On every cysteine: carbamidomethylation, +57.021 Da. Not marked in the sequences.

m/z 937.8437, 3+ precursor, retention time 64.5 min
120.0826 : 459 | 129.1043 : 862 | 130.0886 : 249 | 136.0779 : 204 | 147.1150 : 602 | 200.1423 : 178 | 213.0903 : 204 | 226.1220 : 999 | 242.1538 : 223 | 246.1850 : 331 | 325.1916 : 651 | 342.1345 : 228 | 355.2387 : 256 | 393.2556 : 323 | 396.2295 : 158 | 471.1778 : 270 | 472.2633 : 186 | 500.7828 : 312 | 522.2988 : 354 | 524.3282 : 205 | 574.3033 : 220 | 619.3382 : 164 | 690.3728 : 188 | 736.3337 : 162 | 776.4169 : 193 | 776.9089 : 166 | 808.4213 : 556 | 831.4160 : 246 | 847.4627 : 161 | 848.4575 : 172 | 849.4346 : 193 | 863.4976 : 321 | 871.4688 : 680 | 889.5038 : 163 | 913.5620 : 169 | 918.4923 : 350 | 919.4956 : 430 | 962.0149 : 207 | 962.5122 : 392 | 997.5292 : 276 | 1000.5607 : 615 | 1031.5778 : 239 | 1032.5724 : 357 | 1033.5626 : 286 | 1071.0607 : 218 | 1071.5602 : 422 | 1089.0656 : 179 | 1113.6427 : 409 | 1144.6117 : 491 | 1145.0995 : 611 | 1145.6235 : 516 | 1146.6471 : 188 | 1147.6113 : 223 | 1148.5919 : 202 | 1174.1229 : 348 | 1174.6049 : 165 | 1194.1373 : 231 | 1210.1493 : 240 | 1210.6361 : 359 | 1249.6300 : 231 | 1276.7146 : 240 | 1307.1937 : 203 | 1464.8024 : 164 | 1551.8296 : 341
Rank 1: KAPQVFFAGNSISSTYLHDLIEFVK - very high, 99%
Modifications: none
Chemical formula: C132H199N31O37
Share of listed intensity explained: 65%
Bonds covered: 18 of 24
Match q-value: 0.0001
Protein: Glucose-6-phosphate isomerase (pgi, A0A1D2LA04)
Species: Brochothrix thermosphacta
Neutral mass: 2810.509 Da
Order not fixed by the main ion series: K1-A2, P3-Q4, G9-S11, S14-T15, D19-L20
Peak labels:
120.0826 : 459 "imm. F" | 129.1043 : 862 "y1-H2O" | 130.0886 : 249 "y1-NH3" | 136.0779 : 204 "imm. Y" | 147.1150 : 602 "y1" | 200.1423 : 178 "b2" | 213.0903 : 204 "?" | 226.1220 : 999 "internal PQ" | 242.1538 : 223 "?" | 246.1850 : 331 "y2" | 325.1916 : 651 "internal PQV" | 342.1345 : 228 "?" | 355.2387 : 256 "?" | 393.2556 : 323 "y3" | 396.2295 : 158 "internal APQV" | 471.1778 : 270 "?" | 472.2633 : 186 "internal PQVF" | 500.7828 : 312 "y8++" | 522.2988 : 354 "y4" | 524.3282 : 205 "b5" | 574.3033 : 220 "b11++" | 619.3382 : 164 "?" | 690.3728 : 188 "internal PQVFFA" | 736.3337 : 162 "?" | 776.4169 : 193 "y13++" | 776.9089 : 166 "?" | 808.4213 : 556 "?" | 831.4160 : 246 "?" | 847.4627 : 161 "?" | 848.4575 : 172 "?" | 849.4346 : 193 "?" | 863.4976 : 321 "y7" | 871.4688 : 680 "y23+++" | 889.5038 : 163 "b8" | 913.5620 : 169 "?" | 918.4923 : 350 "?" | 919.4956 : 430 "?" | 962.0149 : 207 "y17++" | 962.5122 : 392 "y17++ M+1" | 997.5292 : 276 "y18++" | 1000.5607 : 615 "y8" | 1031.5778 : 239 "?" | 1032.5724 : 357 "?" | 1033.5626 : 286 "?" | 1071.0607 : 218 "y19++" | 1071.5602 : 422 "y19++ M+1" | 1089.0656 : 179 "b20++" | 1113.6427 : 409 "y9" | 1144.6117 : 491 "y20++" | 1145.0995 : 611 "?" | 1145.6235 : 516 "b21++" | 1146.6471 : 188 "?" | 1147.6113 : 223 "b11" | 1148.5919 : 202 "?" | 1174.1229 : 348 "?" | 1174.6049 : 165 "?" | 1194.1373 : 231 "y21++" | 1210.1493 : 240 "b22++" | 1210.6361 : 359 "?" | 1249.6300 : 231 "?" | 1276.7146 : 240 "y10" | 1307.1937 : 203 "?" | 1464.8024 : 164 "y12" | 1551.8296 : 341 "y13"

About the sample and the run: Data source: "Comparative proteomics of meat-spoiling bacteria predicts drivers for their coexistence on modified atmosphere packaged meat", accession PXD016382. Experimental condition: material: bacterial cells; medium: meat simulation medium; time: exponential growth phase. Proteins were cut into peptides with trypsin. Measured on Q Exactive HF-X (HCD).